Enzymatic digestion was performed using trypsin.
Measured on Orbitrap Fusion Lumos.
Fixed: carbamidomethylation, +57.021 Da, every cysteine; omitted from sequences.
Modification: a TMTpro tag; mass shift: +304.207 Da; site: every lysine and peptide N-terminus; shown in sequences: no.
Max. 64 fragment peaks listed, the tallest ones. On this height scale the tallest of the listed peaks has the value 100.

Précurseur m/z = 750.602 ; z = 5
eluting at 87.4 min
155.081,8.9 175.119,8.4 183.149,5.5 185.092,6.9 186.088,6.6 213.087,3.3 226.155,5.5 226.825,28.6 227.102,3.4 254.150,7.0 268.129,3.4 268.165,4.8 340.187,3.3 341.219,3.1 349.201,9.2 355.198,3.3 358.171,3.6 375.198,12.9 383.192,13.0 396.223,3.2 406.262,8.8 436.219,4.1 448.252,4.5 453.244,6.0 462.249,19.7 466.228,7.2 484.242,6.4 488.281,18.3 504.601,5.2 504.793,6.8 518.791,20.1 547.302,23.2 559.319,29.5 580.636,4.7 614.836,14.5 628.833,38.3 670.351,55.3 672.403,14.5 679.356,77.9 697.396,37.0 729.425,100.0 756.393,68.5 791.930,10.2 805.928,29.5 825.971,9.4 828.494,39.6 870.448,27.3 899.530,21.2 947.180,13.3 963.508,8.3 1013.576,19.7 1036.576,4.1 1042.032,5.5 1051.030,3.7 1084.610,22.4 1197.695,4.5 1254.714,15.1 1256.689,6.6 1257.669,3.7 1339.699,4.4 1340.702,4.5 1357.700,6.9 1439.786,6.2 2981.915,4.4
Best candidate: TPGHPEIGYTPGVETTTGPLGQGLANAVGLAIAER, 99%
Elemental formula: C159[13C]7H267N43[15N]2O53; Matched intensity: 83%; Bond coverage: 23 of 34; Neutral mass: 3747.974 Da
Peaks accounted for: 155.08 is PG internal; 175.12 is y1; 186.09 is GQ internal; 227.10 is PE internal; 254.15 is PGV internal; 268.17 is GPL internal; 340.19 is PEI internal; 341.22 is AVGL internal; 349.20 is b4(2+); 355.20 is TPGV internal; 358.17 is y3-17; 375.20 is y3; 383.19 is PGVE internal; 396.22 is PLGQ internal; 406.26 is b1; 453.24 is b6-18(2+); 462.25 is b6(2+); 484.24 is PGVET internal; 488.28 is y4; 518.79 is b7(2+); 547.30 is b8(2+); 559.32 is y5; 628.83 is b9(2+); 670.35 is b10-18(2+); 672.40 is y6; 679.36 is b10(2+); 697.40 is b4; 729.43 is y7; 756.39 is b12(2+); 805.93 is b13(2+); 828.49 is y8; 870.45 is b14(2+); 899.53 is y9; 1013.58 is y10; 1036.58 is b7; 1084.61 is y11; 1197.70 is y12; 1254.71 is y13; 1339.70 is b10-18; 1340.70 is b10-18 isotope; 1357.70 is b10; 1439.79 is y15